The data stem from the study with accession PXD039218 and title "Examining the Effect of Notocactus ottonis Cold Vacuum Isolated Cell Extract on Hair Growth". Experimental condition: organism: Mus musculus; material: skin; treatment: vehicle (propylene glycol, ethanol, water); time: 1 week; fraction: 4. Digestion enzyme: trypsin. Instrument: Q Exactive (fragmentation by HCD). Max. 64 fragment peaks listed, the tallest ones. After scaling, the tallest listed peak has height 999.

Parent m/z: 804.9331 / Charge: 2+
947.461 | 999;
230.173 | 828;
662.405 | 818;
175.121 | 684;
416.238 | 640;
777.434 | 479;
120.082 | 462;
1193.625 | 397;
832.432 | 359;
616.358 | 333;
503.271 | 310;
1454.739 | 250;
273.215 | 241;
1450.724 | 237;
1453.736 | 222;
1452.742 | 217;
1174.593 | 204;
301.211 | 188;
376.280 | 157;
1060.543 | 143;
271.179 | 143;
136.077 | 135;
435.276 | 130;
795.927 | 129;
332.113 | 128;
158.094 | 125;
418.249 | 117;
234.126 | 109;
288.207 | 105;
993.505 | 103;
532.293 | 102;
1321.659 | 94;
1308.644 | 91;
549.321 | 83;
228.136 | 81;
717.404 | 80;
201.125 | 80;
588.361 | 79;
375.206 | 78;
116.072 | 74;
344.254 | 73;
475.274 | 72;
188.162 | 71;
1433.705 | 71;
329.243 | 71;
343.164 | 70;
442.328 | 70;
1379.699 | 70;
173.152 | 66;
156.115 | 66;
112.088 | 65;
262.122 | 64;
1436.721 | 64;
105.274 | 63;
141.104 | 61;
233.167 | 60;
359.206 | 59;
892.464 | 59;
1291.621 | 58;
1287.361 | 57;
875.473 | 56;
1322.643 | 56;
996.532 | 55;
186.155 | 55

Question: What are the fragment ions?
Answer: y1 +R 175.121 | y2 +L 288.207 | y3 +F 435.276 | y4 +N 549.321 | y5 +I 662.405 | y6 +D 777.434 | y7 +D 892.464 | y8 +T 993.505 | y10 +SL 1193.625 | y11 +D 1308.644 | b1 +(tmt)-A 301.211 | b2 +D 416.238 | b3 +S 503.271 | b4 +L 616.358 | b5 +T 717.404 | b6 +D 832.432 | b7 +D 947.461 | b8 +I 1060.543 | b9 +N 1174.593 | b10 +F 1321.659 | y1-NH3 158.094 | y2-NH3 271.179 | y3-NH3 418.249 | y4-NH3 532.293 | y11-NH3 1291.621 | a1 273.215 | a3 475.274 | a4 588.361 | p-H2O++ 795.927 | internal SL 201.125 | internal IN 228.136 | internal NF-CO 234.126 | internal NF 262.122 | internal TDD 332.113 | internal DIN 343.164 | internal INF 375.206 | imm. R-NH3 112.088 | imm. F 120.082 | tag ion 230.173

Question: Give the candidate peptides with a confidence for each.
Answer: (tmt)-ADSLTDDINFLR (near certain)